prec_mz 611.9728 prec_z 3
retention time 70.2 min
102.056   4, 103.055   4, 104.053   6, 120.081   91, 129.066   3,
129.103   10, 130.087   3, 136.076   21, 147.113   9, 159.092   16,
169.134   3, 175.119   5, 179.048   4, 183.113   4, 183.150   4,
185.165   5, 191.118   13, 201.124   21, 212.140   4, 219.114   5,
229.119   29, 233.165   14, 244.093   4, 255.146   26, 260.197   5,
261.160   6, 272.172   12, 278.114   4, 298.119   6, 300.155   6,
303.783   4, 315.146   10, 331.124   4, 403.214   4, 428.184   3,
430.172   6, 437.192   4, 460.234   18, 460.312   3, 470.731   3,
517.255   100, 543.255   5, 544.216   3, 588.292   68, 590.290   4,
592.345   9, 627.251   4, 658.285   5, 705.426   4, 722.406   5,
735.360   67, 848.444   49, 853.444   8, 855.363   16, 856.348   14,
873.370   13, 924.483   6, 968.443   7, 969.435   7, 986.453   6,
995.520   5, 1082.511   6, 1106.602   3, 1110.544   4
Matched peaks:
175.12 y(1)
272.17 y(2)
403.21 y(3)
460.23 y(4)
517.26 y(5)
588.29 y(6)
735.36 y(7)
848.44 y(8)
229.12 b(2)
543.26 b(4)
658.29 b(5)
873.37 b(7)
986.45 b(8)
255.15 y(2)-NH3
855.36 b(7)-H2O
856.35 b(7)-NH3
968.44 b(8)-H2O
969.44 b(8)-NH3
1082.51 b(9)-NH3
201.12 a(2)
129.07 int. AG
191.12 int. FA-CO
219.11 int. FA
233.17 int. LF-CO
244.09 int. QD
261.16 int. LF
315.15 int. WQ
331.12 int. DNT
430.17 int. WQD
544.22 int. WQDN
102.06 immonium E
104.05 immonium M
120.08 immonium F
159.09 immonium W
Top candidate: VEWQDNTILFAGGMPR 99%
PTMs: none
Formula: C82H124N22O24S
Cleavages seen: 12 of 15
From protein: Lethal(2) giant larvae protein homolog 1-like isoform X1 (LOC116296285, A0A6P8I5D4)
Location: 283-298
Precursor neutral mass: 1832.897 Da

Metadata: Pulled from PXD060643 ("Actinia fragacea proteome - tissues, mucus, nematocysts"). The sample was obtained from Actinia fragacea. Sample conditions: extract: SDT buffer protein extract, trypsin digest. Digest: trypsin. The fragmentation method was HCD, and the measurements were made on Q Exactive HF.